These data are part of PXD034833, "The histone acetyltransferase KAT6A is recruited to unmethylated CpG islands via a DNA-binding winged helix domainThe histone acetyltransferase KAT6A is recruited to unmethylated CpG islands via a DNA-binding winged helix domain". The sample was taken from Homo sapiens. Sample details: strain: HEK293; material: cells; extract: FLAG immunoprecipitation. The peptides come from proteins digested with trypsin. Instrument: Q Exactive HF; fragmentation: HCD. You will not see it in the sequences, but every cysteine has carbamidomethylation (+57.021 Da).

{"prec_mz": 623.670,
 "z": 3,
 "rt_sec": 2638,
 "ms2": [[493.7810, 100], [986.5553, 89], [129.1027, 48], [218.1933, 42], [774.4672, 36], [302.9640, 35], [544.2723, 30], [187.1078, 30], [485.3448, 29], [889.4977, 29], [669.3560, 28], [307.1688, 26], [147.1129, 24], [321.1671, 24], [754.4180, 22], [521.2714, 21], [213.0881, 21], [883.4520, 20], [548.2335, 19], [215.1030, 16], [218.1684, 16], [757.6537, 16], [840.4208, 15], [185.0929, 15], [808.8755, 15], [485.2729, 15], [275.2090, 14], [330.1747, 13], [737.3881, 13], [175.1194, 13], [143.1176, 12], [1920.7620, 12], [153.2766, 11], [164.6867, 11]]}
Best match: DVKNSPLEPDTSTPLKK (99%)
Modifications: none
Formula: C81H137N21O29
Share of listed intensity explained: 67%
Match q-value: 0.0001
Protein match: Histone acetyltransferase KAT6A (KAT6A, Q92794)
Residues: 1132-1148
Organism: Homo sapiens
Fragment assignments: 147.1129 [y1] | 275.2090 [y2] | 485.3448 [y4] | 774.4672 [y7] | 889.4977 [y8] | 986.5553 [y9] | 493.7810 [y9^2+] | 215.1030 [b2] | 544.2723 [b5] | 321.1671 [b6^2+] | 754.4180 [b7] | 883.4520 [b8] | 129.1027 [y1-18] | 485.2729 [y9-17^2+] | 737.3881 [b7-17] | 187.1078 [a2] | 185.0929 [internal SP] | 213.0881 [internal PD] | 330.1747 [internal KNS]